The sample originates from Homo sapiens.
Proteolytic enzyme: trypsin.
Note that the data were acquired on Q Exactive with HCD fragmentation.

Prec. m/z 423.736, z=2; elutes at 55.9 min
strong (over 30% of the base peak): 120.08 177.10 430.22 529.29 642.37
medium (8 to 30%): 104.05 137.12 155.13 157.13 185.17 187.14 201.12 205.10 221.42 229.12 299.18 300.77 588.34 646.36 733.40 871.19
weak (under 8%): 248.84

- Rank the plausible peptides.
  GFLVMGSK(+8.01)
Estimated probability: 99%
Also possible: none found

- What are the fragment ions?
  104.05 M immonium
120.08 F immonium
137.12 y1-18
155.13 y1
177.10 a2
205.10 b2
299.18 y3
430.22 y4
529.29 y5
642.37 y6

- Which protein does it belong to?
  Band 4.1-like protein 1 (EPB41L1, Q9H4G0), residues 385 to 392.